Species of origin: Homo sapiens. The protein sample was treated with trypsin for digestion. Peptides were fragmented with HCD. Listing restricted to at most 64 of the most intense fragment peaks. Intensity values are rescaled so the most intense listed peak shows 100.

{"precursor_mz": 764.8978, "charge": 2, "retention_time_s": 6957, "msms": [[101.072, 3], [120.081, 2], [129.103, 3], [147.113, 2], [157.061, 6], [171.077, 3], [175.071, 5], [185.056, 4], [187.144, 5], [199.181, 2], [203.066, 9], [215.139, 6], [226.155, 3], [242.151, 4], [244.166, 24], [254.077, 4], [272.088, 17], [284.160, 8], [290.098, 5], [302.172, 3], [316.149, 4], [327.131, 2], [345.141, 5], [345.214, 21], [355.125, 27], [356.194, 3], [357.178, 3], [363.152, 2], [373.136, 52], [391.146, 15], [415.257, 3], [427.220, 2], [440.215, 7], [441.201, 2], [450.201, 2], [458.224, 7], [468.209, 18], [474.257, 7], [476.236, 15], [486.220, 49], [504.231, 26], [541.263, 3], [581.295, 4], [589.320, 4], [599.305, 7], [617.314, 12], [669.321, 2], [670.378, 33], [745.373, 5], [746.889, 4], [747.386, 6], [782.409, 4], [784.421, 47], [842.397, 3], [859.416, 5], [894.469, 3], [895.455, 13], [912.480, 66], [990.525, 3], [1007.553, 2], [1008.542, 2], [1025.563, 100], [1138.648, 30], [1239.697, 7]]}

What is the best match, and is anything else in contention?
* N[+0.9840]SSTIIQNPVETPK, almost certain, 99%

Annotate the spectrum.
101.072 -> Imm-Q, 129.103 -> y1-H2O, 147.113 -> y1, 175.071 -> a2, 185.056 -> b2-H2O, 187.144 -> internal-TI-CO, 203.066 -> b2, 215.139 -> internal-TI, 226.155 -> y2-H2O, 242.151 -> internal-IQ, 244.166 -> y2, 272.088 -> b3-H2O, 284.160 -> internal-STI-H2O, 290.098 -> b3, 302.172 -> internal-STI, 345.214 -> y3, 356.194 -> internal-IQN, 363.152 -> a4, 373.136 -> b4-H2O, 391.146 -> b4, 415.257 -> internal-STII, 427.220 -> internal-PVET, 440.215 -> internal-NPVE, 474.257 -> y4, 476.236 -> a5, 486.220 -> b5-H2O, 504.231 -> b5, 589.320 -> a6, 599.305 -> b6-H2O, 617.314 -> b6, 670.378 -> y6, 745.373 -> b7, 784.421 -> y7, 842.397 -> b8-NH3, 859.416 -> b8, 894.469 -> y8-H2O, 895.455 -> y8-NH3, 912.480 -> y8, 1007.553 -> y9-H2O, 1008.542 -> y9-NH3, 1025.563 -> y9, 1138.648 -> y10, 1239.697 -> y11

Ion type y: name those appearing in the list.
y1, y2, y3, y4, y6, y7, y8, y9, y10 and y11.